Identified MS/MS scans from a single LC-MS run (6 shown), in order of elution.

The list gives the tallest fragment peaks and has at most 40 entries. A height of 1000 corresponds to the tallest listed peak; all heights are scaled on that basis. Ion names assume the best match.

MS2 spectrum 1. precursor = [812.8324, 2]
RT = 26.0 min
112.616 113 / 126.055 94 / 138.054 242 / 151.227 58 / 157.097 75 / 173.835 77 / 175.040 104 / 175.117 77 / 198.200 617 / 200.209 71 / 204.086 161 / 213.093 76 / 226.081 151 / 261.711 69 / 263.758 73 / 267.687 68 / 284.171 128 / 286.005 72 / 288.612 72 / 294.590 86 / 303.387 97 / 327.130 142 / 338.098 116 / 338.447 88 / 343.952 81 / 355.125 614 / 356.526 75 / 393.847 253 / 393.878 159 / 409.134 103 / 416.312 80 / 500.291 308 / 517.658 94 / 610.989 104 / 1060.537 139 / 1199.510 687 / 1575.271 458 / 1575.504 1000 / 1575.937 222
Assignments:
ion	m/z
y2 +HK	284.17
y11	1199.51
b2 +(-17.03)-QN	226.08
b3 +E	355.13
b3-NH3	338.10
b4-NH3	409.13
a3	327.13
Suggested sequence: (-17.03)-QNEAPSGC(+57.02)DVANDHK (prob. 90%)

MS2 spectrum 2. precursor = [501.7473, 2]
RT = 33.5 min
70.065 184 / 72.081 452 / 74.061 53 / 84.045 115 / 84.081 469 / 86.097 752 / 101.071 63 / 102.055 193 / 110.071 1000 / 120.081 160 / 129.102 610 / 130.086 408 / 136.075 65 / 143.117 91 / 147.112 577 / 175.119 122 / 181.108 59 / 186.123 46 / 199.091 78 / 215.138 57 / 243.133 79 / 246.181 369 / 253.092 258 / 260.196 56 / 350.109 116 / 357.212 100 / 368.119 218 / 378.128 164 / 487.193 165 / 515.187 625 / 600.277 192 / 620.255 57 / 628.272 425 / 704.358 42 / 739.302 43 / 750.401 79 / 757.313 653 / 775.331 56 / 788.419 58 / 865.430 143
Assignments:
ion	m/z
y1 +K	147.11
y2 +V	246.18
y6	750.40
y7 +D	865.43
b2 +HD	253.09
b3 +D	368.12
b4 +F	515.19
b5 +I	628.27
b6 +E	757.31
y1-H2O	129.10
y1-NH3	130.09
y3-H2O	357.21
b3-H2O	350.11
b6-H2O	739.30
a4	487.19
a5	600.28
int(IE-CO)	215.14
int(IE)	243.13
int(DDF)	378.13
imm V	72.08
imm E-H2O	84.05
imm K-NH3	84.08
imm L/I	86.10
imm E	102.06
imm H	110.07
imm F	120.08
Suggested sequence: HDDFIEVK (prob. 99%)

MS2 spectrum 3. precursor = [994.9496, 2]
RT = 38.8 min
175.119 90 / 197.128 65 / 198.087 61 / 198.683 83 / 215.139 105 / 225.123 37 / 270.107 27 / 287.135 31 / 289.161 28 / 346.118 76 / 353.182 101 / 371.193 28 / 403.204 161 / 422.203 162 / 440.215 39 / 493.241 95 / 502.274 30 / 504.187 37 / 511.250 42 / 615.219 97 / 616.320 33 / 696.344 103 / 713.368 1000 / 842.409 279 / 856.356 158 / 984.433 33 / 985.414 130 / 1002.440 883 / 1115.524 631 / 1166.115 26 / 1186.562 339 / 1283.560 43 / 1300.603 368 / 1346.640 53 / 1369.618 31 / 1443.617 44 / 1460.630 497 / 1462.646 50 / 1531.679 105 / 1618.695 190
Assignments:
ion	m/z
y1 +R	175.12
y2 +N	289.16
y3 +N	403.20
y4 +V	502.27
y5 +N	616.32
y6 +P	713.37
y7 +E	842.41
y8 +C(+57.02)	1002.44
y9 +I	1115.52
y10 +A	1186.56
y11 +N	1300.60
y12 +C(+57.02)	1460.63
y13 +A	1531.68
y14 +S	1618.70
b3 +EIQ	371.19
y6-NH3	696.34
y8-H2O	984.43
y8-NH3	985.41
y12-NH3	1443.62
b2-H2O	225.12
b3-H2O	353.18
b4-H2O	440.22
b5-H2O	511.25
b8-H2O	856.36
a2	215.14
int(QSA)	287.14
int(AC(+57.02)N)	346.12
Suggested sequence: EIQSAC(+57.02)NAIC(+57.02)EPNVNNR (prob. 99%)

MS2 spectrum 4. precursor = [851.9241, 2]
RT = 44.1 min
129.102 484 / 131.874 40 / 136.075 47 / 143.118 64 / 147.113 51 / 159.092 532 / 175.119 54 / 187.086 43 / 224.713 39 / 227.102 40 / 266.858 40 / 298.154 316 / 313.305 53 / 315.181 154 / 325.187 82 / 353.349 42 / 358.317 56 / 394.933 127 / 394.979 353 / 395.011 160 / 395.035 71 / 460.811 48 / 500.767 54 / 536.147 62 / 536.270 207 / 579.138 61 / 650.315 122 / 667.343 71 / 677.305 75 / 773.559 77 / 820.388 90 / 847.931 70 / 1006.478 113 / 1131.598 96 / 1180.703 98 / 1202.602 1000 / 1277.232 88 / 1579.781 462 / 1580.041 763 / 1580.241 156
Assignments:
ion	m/z
y1 +K	147.11
y4 +PEY	536.27
y5 +N	650.32
y8 +QID	1006.48
y10 +PV	1202.60
y1-H2O	129.10
int(PVQ)	325.19
int(PVQIDN)	667.34
imm Y	136.08
imm W	159.09
Suggested sequence: GEWKPVQIDNPEYK (prob. 90%)

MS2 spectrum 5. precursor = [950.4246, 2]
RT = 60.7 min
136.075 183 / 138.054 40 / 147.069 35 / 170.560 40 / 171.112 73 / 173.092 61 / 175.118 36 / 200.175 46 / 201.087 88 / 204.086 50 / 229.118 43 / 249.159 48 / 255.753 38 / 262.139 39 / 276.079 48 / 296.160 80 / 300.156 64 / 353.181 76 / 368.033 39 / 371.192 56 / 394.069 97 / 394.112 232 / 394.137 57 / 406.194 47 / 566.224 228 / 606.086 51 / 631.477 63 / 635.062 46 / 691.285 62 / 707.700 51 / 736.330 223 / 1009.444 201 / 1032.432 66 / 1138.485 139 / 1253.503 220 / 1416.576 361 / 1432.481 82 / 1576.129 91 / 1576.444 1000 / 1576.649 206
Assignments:
ion	m/z
y2 +DK	262.14
y4 +GS	406.19
y5 +C(+57.02)	566.22
y7 +GL	736.33
y9 +C(+57.02)L	1009.44
y10 +E	1138.49
y11 +D	1253.50
y12 +Y	1416.58
b2 +EA	201.09
b4 +IG	371.19
b3-H2O	296.16
b4-H2O	353.18
a2	173.09
int(IG)	171.11
imm Y	136.08
Suggested sequence: EAIGLYDEC(+57.02)LGLC(+57.02)GSDK (prob. 99%)

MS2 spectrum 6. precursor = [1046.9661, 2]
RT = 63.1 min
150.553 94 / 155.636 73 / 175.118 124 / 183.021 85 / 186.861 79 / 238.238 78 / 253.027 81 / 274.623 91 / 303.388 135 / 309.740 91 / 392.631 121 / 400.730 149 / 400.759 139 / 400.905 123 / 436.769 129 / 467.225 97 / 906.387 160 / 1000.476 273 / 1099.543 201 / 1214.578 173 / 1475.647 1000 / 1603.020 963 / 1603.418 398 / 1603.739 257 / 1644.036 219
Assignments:
ion	m/z
y1 +R	175.12
y3 +YE	467.23
y8	1000.48
y9 +V	1099.54
y10 +D	1214.58
y12 +TC(+57.02)	1475.65
Suggested sequence: TLC(+57.02)GSVTC(+57.02)DVGESFLYER (prob. 90%)

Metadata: The material is from Schistosoma mansoni. Reanalysis of shotgun proteomics data from dissected esophageal fragments of adult Schistosoma mansoni worms, aimed at characterising esophageal gland proteins (such as MEG proteins) as potential vaccine antigens. The original design compared esophageal fragments with the posterior male body as a reference proteome. Sample details: material: esophageal fragment of adult worm; time: adult, 45 days after mouse infection. The peptides come from proteins digested with trypsin. The experiment used Q Exactive HF as its mass spectrometer.